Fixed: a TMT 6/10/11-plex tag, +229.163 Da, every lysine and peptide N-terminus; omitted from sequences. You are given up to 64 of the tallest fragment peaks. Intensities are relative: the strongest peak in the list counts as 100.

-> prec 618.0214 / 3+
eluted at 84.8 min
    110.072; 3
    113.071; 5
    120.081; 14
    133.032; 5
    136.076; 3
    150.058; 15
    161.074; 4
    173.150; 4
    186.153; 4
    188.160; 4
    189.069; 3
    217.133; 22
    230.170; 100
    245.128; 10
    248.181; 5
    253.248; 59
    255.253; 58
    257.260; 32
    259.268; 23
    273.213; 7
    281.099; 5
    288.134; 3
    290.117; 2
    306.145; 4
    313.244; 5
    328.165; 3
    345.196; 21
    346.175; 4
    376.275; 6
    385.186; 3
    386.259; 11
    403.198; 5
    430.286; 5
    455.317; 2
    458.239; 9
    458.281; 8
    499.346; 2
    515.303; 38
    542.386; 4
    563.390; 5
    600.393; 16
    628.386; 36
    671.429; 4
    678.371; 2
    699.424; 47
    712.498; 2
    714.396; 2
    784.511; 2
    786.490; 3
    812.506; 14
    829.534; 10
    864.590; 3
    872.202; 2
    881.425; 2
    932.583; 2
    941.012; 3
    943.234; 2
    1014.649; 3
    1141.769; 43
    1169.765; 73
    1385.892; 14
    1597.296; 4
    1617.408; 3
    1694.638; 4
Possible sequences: {"DLGLAIKPFTGMM": 0.99}
PTMs: only the fixed ones
Elemental formula: C79[13C]8H144N16[15N]2O21S2
Calculated mass: 1851.0404 Da
Mass error: +1.1 ppm
Matched intensity: 57%
Bonds covered: 9 of 12
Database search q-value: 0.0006
Protein's organism: Pisum sativum
Precursor neutral mass: 1851.042 Da
Cleavage: one end was not made by the enzyme
Residues the ladder does not order: P8-G11
Peak annotations: {"230.17": "tag ion", "1169.77": "b7", "699.42": "b5", "1141.77": "a7", "515.30": "b3", "628.39": "b4", "345.20": "b1", "600.39": "a4", "150.06": "y1", "120.08": "imm. F", "812.51": "b6", "458.28": "b2", "430.29": "a2", "281.10": "y2", "403.20": "internal-PFTG", "346.18": "internal-PFT", "671.43": "a5", "542.39": "internal-AIK", "306.15": "internal-FTG", "328.17": "internal-PFT-H2O", "288.13": "internal-FTG-H2O", "290.12": "internal-TGM", "784.51": "a6"}

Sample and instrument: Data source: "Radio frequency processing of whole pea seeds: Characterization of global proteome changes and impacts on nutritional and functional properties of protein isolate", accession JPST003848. The biological material was derived from Lathyrus oleraceus subsp. oleraceus. Conditions of this sample: material: seed protein isolate. Proteolysis was carried out with trypsin. Source instrument: Q Exactive.